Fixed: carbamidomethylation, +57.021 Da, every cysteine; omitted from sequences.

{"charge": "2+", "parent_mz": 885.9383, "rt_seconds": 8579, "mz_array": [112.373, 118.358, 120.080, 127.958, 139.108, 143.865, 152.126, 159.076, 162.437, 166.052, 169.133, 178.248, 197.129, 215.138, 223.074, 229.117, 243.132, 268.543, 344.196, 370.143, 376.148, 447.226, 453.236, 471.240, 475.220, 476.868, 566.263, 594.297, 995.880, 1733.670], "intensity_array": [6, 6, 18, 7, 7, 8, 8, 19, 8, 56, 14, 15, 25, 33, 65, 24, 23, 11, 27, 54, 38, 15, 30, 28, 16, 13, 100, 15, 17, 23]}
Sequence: EILDLPDYVFPVFGM(+15.99), 90%
Molecular formula: C85H123N15O24S
Calculated monoisotopic mass: 1769.8586 Da
Error: +1.9 ppm
Intensity explained: 76%
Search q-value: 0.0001
Species: Staphylococcus aureus
Residues the ladder does not order: E1-I2, L3-D4, L5-F10, P11-V12
Ion assignments:
120.080	imm. F
159.076	y2-CH4SO
166.052	y1
169.133	int(PV-CO)
197.129	int(PV)
215.138	a2
223.074	y2
229.117	int(LD)
243.132	b2
344.196	int(VFP)
370.143	y3
376.148	int(PDY)
453.236	b4-H2O
471.240	b4
566.263	y5

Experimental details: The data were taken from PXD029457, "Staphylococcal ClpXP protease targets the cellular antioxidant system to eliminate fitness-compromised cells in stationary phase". Material from Staphylococcus aureus was analysed. Digestion protease: trypsin. Source instrument: Orbitrap Fusion Lumos.